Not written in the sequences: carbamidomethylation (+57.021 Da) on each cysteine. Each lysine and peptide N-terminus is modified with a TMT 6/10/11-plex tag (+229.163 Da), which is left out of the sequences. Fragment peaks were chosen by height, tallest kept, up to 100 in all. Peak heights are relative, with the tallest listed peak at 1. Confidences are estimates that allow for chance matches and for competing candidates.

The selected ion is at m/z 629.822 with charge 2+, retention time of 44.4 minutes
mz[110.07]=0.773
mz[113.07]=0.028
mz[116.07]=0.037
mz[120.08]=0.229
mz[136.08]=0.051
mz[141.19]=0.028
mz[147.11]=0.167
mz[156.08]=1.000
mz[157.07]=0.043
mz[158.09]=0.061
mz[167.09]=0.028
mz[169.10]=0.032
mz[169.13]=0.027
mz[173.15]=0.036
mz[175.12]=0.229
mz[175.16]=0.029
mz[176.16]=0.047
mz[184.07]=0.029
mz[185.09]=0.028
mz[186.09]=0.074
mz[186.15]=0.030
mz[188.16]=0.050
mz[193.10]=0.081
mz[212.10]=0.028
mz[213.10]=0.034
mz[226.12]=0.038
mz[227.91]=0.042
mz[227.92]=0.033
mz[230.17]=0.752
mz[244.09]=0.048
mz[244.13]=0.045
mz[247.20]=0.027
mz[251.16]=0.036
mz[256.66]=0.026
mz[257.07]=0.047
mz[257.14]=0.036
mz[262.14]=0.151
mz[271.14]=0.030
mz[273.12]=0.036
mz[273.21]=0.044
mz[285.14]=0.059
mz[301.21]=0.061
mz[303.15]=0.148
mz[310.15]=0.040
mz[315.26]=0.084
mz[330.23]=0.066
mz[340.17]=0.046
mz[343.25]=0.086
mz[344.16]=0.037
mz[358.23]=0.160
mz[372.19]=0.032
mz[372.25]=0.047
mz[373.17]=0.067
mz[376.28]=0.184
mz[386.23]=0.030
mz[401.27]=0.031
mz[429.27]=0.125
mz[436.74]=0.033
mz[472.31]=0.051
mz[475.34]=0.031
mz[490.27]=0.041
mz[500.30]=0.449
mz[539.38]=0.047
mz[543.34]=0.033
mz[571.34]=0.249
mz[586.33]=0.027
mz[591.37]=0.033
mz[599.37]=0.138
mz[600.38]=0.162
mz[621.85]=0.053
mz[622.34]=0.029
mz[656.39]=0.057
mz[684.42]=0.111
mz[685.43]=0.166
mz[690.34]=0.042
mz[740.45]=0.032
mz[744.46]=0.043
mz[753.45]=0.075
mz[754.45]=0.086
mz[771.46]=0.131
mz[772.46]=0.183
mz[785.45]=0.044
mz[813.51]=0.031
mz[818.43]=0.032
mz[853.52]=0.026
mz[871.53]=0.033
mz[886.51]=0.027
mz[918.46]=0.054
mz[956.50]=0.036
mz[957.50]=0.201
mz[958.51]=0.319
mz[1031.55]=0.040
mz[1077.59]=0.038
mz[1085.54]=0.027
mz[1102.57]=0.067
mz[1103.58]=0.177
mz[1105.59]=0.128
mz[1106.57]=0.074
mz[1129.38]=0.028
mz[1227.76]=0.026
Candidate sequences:
1. QAAVGQGDFH | 99%
PTMs: only the fixed ones
Formula: C52[13C]4H84N15[15N]O17
Calculated monoisotopic mass: 1257.6305 Da
Intensity explained: 44%
Protein match: Protein SCO2 homolog, mitochondrial (SCO2, O43819)
Protein's organism: Homo sapiens
Observed mass: 1257.629 Da
Stretches of unproven order: Q6-D8
Annotation: 156.08 is y1; 110.07 is imm(H); 230.17 is intact tag; 500.30 is b3; 120.08 is imm(F); 1103.58 is b9; 358.23 is b1; 303.15 is y2; 599.37 is b4; 429.27 is b2; 330.23 is a1; 285.14 is y2-H2O; 656.39 is b5; 472.31 is a3; 956.50 is b8; 401.27 is a2

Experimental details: Sampled organism(s): Homo sapiens. Sample conditions: strain: HEK293; material: cell lysate; treatment: anti-myc co-immunoprecipitation (PMP22 bait); extract: anti-myc immunoprecipitate; method: TMT 6-plex, MudPIT LC-MS/MS. Digestion: trypsin. The data were collected using HCD fragmentation.